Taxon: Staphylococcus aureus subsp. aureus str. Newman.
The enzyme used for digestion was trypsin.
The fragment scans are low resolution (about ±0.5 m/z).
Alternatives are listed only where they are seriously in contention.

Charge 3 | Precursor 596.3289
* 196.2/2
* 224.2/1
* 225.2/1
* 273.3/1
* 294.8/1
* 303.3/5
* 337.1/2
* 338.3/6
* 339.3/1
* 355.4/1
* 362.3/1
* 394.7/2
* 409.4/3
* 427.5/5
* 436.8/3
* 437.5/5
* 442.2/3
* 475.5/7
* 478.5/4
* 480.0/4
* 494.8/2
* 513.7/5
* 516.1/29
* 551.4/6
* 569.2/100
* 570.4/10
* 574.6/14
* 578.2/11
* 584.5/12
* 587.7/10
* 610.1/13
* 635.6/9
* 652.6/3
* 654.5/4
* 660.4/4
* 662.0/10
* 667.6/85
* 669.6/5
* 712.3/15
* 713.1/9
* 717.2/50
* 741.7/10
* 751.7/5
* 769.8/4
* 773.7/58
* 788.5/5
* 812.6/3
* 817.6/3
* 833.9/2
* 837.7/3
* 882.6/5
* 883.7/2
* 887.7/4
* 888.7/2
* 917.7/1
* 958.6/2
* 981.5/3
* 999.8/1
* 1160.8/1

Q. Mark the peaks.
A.
303.3  y2
660.4  y5
788.5  y6
887.7  y7
958.6  y8
480.0  y8++
610.1  y10++
667.6  y11++
717.2  y12++
478.5  y12+++
773.7  y13++
516.1  y13+++
569.2  b5
338.3  b3-NH3
437.5  b4-NH3
551.4  b5-H2O
812.6  b7-NH3
882.6  b8-H2O
981.5  b9-H2O
669.6  b12-H2O++
570.4  b5 13C
883.7  b8-H2O 13C
888.7  y7 13C

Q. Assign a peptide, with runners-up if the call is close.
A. QLLVDM[Oxidation]IAVQDLEKR (99%)